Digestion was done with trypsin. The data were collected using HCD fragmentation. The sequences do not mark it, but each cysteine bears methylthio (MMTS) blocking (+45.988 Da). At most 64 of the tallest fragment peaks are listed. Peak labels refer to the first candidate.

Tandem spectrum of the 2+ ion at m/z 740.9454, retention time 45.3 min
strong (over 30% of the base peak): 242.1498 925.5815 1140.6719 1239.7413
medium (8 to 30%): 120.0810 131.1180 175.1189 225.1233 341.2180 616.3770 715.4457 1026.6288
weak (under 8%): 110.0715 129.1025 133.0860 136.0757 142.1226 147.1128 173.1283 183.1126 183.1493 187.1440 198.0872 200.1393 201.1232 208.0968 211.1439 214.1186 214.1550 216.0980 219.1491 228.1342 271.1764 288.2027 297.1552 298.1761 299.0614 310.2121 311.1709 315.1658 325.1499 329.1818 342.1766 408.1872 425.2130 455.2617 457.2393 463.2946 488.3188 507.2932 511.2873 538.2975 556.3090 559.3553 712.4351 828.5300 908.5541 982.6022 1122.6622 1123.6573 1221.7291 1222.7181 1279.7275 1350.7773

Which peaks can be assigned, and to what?
internal-SL-CO (173.1283); y1+ (175.1189); internal-SL-H2O (183.1126); internal-PL-CO (183.1493); internal-NT-H2O (198.0872); internal-QV-CO (200.1393); internal-SL (201.1232); internal-PL (211.1439); internal-VN (214.1186); a2+ (214.1550); internal-NT (216.0980); b2-NH3+ (225.1233); internal-QV (228.1342); b2+ (242.1498); y2-NH3+ (271.1764); y2+ (288.2027); internal-VNT-H2O (297.1552); internal-PLV (310.2121); internal-VNT (315.1658); internal-GASL (329.1818); b3+ (341.2180); internal-QVN (342.1766); b4+ (455.2617); y9++ (463.2946); y4+ (488.3188); b5-H2O+ (538.2975); b5+ (556.3090); y5+ (559.3553); y6+ (616.3770); y7+ (715.4457); y8+ (828.5300); y9-NH3+ (908.5541); y9+ (925.5815); y10+ (1026.6288); y11-H2O+ (1122.6622); y11-H2O+ isotope (1123.6573); y11+ (1140.6719); y12-H2O+ (1221.7291); y12-NH3+ (1222.7181); y12+ (1239.7413); y13-NH3+ (1350.7773)

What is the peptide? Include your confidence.
LQVNTPLVGASLLR
Conf.: 99%
Runners-up: none

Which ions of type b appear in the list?
b2, b3, b4 and b5.

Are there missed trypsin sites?
No site was missed.